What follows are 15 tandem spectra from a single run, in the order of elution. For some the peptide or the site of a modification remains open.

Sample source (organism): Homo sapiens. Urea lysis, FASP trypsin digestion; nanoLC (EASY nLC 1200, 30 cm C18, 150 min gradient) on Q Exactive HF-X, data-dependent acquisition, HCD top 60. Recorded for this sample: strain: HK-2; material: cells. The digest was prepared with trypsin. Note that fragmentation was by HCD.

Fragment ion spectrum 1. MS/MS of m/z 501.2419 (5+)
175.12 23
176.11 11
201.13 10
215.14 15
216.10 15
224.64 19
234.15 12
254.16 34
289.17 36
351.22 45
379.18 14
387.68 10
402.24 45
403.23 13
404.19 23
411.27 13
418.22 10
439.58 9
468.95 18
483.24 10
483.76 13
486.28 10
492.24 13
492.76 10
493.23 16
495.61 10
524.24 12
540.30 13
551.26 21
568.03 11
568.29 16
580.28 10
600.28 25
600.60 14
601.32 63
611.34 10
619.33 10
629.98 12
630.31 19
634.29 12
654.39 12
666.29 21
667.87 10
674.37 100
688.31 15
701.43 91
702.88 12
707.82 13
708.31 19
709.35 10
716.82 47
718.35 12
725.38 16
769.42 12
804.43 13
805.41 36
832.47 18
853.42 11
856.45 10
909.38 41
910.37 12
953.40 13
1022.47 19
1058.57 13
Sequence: SQEIDDHQHEMSVLQNAHQQK (0.90)
Fragment ions:
* 216.10 = b2
* 403.23 = y3
* 483.76 = y8²⁺
* 540.30 = y4
* 568.29 = y10-NH3²⁺
* 611.34 = y5
* 725.38 = y6
* 853.42 = y7
* 953.40 = b8

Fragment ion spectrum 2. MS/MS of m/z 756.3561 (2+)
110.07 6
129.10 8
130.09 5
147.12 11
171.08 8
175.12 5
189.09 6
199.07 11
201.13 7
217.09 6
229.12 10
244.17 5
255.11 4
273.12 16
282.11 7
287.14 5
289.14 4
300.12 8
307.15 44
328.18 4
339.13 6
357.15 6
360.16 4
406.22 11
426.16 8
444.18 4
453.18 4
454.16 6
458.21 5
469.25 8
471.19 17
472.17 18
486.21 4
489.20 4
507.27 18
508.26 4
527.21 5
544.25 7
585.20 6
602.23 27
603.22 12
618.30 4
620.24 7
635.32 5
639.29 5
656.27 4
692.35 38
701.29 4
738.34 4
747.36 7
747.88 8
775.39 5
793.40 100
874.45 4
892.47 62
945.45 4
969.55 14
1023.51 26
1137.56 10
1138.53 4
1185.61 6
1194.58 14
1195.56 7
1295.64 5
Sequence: ESTGNMVTGQTVC[+57.0215]K (0.99)
Fragment ions:
* 129.10 = y1-H2O
* 130.09 = y1-NH3
* 147.12 = y1
* 189.09 = a2
* 199.07 = b2-H2O
* 201.13 = internal VT
* 217.09 = b2
* 255.11 = internal TGN-H2O
* 273.12 = internal TGN
* 287.14 = internal TGQ
* 289.14 = y2-H2O
* 300.12 = b3-H2O
* 307.15 = y2
* 357.15 = b4-H2O
* 360.16 = internal STGN
* 406.22 = y3
* 471.19 = b5-H2O
* 472.17 = b5-NH3
* 489.20 = b5
* 507.27 = y4
* 602.23 = b6-H2O
* 603.22 = b6-NH3
* 618.30 = y5-NH3
* 620.24 = b6
* 635.32 = y5
* 692.35 = y6
* 701.29 = b7-H2O
* 747.36 = p-H2O²⁺
* 775.39 = y7-H2O
* 793.40 = y7
* 874.45 = y8-H2O
* 892.47 = y8
* 1023.51 = y9
* 1137.56 = y10
* 1194.58 = y11
* 1295.64 = y12

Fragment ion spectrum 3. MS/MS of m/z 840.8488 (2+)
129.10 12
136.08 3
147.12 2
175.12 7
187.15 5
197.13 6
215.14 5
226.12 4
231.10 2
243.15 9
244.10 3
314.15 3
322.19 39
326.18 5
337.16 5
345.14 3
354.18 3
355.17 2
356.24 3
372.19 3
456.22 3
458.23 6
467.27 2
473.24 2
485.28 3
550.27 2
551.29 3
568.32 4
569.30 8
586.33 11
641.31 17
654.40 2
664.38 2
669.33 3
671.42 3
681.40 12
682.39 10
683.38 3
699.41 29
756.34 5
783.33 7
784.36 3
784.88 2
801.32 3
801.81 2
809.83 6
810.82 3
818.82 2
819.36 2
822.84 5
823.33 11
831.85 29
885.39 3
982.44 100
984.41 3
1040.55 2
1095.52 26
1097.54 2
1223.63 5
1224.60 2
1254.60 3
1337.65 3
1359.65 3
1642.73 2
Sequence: no reliable match

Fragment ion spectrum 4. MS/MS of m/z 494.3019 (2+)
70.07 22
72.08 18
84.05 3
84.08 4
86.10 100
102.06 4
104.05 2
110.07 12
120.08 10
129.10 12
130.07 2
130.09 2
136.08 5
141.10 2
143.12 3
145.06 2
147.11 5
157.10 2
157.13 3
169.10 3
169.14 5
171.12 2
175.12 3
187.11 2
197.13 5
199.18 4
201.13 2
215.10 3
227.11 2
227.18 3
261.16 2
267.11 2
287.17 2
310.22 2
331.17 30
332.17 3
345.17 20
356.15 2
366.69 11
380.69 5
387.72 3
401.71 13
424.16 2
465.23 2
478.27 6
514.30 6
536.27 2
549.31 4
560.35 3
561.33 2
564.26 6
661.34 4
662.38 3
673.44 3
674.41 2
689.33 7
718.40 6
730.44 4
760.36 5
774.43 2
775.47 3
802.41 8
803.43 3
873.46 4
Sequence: SGLGLSIVGGK (0.65)
Fragment ions:
* 72.08 = imm V
* 84.08 = imm K-NH3
* 86.10 = imm L/I
* 129.10 = y1-H2O
* 130.09 = y1-NH3
* 145.06 = b2
* 147.11 = y1
* 187.11 = y2-NH3
* 261.16 = y3
* 560.35 = y6
* 673.44 = y7

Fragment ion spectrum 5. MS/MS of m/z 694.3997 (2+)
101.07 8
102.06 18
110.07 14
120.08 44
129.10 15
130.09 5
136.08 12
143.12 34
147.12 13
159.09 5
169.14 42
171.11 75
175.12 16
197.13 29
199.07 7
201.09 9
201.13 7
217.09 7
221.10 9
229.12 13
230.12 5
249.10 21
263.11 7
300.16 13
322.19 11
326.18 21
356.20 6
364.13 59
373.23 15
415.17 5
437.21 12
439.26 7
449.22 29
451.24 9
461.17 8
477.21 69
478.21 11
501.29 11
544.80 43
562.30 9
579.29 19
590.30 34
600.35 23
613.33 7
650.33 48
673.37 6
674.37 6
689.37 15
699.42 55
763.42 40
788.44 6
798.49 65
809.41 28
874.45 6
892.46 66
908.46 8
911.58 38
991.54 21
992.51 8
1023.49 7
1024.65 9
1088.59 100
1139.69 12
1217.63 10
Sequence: TNNFIIAVKDPR (0.35)
Fragment ions:
* 120.08 = imm F
* 175.12 = y1
* 199.07 = b2-NH3
* 449.22 = a4
* 477.21 = b4
* 562.30 = a5
* 590.30 = b5
* 798.49 = y7
* 911.58 = y8

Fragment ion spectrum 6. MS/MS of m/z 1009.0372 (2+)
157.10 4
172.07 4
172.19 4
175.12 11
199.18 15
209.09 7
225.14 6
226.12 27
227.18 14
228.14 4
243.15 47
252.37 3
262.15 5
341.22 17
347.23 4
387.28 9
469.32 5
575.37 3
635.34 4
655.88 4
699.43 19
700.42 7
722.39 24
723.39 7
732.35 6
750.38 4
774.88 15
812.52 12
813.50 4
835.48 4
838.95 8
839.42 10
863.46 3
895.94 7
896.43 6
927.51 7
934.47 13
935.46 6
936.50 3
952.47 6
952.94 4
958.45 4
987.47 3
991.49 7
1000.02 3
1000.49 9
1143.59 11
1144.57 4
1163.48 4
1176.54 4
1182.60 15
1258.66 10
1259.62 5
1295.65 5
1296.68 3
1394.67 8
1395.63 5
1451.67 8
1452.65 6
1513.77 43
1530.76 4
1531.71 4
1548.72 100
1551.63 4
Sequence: LINKPGPDTFPDYGDVLR (0.99)
Fragment ions:
* 175.12 = y1
* 199.18 = a2
* 227.18 = b2
* 228.14 = internal IN
* 243.15 = internal NK
* 341.22 = b3
* 387.28 = y3
* 469.32 = b4
* 722.39 = y6
* 774.88 = y14²⁺
* 835.48 = b8
* 895.94 = y16²⁺
* 934.47 = y8
* 936.50 = b9
* 952.47 = y17²⁺
* 1000.02 = p-H2O²⁺
* 1000.49 = p-NH3²⁺
* 1182.60 = y10
* 1295.65 = b12
* 1394.67 = y12
* 1451.67 = y13
* 1530.76 = y14-H2O
* 1531.71 = y14-NH3
* 1548.72 = y14

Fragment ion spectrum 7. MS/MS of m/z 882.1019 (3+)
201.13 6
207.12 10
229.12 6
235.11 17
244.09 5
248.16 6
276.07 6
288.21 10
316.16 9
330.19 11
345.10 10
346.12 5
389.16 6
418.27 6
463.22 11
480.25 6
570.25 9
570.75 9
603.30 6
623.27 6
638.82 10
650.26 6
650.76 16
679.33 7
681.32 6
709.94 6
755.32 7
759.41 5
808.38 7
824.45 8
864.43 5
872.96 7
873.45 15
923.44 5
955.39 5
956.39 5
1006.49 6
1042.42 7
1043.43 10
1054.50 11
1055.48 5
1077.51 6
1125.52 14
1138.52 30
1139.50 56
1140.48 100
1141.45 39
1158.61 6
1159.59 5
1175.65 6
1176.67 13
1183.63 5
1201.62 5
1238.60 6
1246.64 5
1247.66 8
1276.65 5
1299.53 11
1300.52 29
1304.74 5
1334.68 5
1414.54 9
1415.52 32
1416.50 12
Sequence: no confident match

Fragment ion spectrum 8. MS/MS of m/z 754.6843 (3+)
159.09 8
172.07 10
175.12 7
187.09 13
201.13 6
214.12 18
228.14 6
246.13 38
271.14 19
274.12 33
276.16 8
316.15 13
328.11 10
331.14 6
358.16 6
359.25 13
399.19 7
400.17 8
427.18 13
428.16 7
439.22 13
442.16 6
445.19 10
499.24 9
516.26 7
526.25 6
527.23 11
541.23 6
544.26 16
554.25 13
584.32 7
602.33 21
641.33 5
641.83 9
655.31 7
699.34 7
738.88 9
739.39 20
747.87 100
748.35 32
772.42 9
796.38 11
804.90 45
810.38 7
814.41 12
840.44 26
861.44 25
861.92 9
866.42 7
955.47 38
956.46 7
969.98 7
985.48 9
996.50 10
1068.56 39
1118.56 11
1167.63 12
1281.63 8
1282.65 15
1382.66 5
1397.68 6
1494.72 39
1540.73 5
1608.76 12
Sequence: C[+57.0215]IQMWFDPAQGNPNEEVAR (0.90)
Fragment ions:
* 159.09 = imm W
* 175.12 = y1
* 246.13 = a2
* 274.12 = b2
* 399.19 = y7-NH3²⁺
* 699.34 = y6-H2O
* 814.41 = y7
* 985.48 = y9
* 1281.63 = y12

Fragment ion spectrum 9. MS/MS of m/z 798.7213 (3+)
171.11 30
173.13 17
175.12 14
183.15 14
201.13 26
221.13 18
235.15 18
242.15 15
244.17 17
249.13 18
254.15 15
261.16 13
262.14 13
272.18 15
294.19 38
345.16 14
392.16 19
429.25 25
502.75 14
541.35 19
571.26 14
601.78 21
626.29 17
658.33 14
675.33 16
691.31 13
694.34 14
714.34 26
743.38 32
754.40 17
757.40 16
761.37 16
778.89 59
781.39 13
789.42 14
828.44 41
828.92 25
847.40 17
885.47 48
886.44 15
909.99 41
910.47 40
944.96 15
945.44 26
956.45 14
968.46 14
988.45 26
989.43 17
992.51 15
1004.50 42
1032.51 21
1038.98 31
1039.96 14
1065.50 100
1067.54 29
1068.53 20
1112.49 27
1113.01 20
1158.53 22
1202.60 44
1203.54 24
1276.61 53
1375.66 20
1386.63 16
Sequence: GIFTSGTWEEKSDEISFADFK (0.90)
Fragment ions:
* 171.11 = b2
* 294.19 = y2
* 571.26 = y10-NH3²⁺
* 714.34 = y6
* 988.45 = y17²⁺
* 1038.98 = y18²⁺
* 1112.49 = y19²⁺
* 1158.53 = y10

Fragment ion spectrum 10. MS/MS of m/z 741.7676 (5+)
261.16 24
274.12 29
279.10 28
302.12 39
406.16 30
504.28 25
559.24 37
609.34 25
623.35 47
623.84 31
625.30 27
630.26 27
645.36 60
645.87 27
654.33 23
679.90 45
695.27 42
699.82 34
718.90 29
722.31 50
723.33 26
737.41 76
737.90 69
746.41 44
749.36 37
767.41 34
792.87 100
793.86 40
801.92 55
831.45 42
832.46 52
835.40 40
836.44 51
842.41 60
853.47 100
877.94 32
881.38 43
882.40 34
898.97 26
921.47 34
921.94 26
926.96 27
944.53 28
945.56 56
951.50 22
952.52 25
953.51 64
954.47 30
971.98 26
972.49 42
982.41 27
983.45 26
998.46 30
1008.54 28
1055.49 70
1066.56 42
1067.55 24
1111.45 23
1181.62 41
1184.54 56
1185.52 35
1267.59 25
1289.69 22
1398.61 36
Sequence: LFYHKPQFAILDEC[+57.0215]TSAVSVDVEGYIYSHC[+57.0215]R (0.90)
Fragment ions:
* 261.16 = b2
* 559.24 = y4
* 623.35 = b10²⁺
* 679.90 = b11²⁺
* 699.82 = y11²⁺
* 722.31 = y5
* 737.41 = b12²⁺
* 749.36 = y12²⁺
* 792.87 = y13²⁺
* 801.92 = b13²⁺
* 835.40 = y6
* 842.41 = y14²⁺
* 877.94 = y15²⁺
* 926.96 = p⁴⁺
* 971.98 = y17²⁺
* 972.49 = y17²⁺+i
* 998.46 = y7
* 1055.49 = y8
* 1184.54 = y9
* 1398.61 = y11

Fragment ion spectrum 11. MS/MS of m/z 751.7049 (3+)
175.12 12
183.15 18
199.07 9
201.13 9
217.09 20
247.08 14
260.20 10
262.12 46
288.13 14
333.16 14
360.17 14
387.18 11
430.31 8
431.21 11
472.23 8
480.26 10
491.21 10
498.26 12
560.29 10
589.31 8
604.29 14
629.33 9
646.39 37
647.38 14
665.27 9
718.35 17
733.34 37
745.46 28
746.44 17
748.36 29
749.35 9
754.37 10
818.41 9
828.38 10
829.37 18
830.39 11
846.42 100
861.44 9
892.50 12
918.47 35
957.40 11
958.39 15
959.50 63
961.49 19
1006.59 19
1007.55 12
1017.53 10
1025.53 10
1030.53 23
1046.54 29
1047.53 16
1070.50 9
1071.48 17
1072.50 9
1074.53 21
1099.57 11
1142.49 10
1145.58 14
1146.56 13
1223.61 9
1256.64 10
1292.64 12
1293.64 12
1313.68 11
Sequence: FC[+57.0215]EVEFQGPLSIQEEWVR (0.99)
Fragment ions:
* 175.12 = y1
* 333.16 = internal FQG
* 480.26 = y7²⁺
* 589.31 = y4
* 665.27 = b5
* 718.35 = y5
* 829.37 = y6-NH3
* 846.42 = y6
* 959.50 = y7
* 1046.54 = y8
* 1256.64 = y10
* 1313.68 = y11

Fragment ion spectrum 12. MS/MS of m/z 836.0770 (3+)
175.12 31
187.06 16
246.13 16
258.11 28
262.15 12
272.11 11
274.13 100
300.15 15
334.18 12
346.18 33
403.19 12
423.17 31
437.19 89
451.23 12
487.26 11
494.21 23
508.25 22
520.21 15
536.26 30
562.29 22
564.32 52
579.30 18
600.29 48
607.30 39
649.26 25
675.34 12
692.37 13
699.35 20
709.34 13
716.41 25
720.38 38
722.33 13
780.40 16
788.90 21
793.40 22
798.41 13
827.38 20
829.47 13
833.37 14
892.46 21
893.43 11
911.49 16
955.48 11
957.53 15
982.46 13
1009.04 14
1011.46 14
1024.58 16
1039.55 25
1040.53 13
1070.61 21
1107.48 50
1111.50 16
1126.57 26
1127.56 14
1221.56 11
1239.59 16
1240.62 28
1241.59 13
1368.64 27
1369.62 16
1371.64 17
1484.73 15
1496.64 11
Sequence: not identified

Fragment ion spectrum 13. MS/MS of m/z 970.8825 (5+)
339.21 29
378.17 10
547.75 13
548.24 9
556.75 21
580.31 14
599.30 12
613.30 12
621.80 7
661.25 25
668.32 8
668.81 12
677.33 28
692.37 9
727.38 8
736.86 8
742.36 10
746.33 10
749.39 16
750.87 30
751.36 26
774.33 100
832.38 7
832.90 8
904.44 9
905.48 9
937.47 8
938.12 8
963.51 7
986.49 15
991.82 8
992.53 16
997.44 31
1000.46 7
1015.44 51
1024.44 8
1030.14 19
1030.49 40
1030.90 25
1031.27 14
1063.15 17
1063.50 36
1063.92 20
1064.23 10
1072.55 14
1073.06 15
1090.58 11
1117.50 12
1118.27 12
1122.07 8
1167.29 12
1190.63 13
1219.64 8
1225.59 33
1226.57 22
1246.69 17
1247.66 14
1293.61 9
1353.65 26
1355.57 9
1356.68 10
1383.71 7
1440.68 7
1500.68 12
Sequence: none found

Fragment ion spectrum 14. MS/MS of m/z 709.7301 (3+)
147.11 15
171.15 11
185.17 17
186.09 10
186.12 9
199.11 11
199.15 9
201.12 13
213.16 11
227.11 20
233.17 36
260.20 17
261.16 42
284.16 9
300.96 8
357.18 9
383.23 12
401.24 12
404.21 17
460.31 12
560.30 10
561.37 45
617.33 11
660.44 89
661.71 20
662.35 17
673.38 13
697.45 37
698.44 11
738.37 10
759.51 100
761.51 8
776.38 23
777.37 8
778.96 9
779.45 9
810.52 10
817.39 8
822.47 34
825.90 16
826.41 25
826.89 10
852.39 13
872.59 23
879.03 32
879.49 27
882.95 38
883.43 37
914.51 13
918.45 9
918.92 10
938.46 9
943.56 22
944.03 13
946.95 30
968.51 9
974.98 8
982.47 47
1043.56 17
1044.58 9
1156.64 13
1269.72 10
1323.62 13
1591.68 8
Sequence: no peptide assigned

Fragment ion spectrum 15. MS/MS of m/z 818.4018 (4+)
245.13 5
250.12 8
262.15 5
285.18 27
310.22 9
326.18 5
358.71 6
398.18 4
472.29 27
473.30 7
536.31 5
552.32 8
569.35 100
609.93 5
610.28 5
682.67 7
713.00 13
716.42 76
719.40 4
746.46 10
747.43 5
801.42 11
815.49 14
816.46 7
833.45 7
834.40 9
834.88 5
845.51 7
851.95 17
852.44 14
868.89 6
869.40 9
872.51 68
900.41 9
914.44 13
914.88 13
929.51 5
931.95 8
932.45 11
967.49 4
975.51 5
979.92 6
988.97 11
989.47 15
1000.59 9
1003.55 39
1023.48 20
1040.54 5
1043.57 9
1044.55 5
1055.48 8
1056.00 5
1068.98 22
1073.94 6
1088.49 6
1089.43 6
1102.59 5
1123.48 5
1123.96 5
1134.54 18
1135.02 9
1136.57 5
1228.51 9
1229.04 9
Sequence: VPLPPELVEQFGHMQC[+57.0215]NC[+57.0215]MMGVFPPISR (0.90)
Fragment ions:
* 245.13 = internal FP
* 262.15 = y2
* 285.18 = y5²⁺
* 358.71 = y6²⁺
* 472.29 = y4
* 536.31 = internal PPELV
* 552.32 = y5-NH3
* 569.35 = y5
* 716.42 = y6
* 746.46 = b7
* 815.49 = y7
* 845.51 = b8
* 851.95 = b15²⁺
* 872.51 = y8
* 988.97 = b17²⁺
* 989.47 = b17²⁺+i
* 1003.55 = y9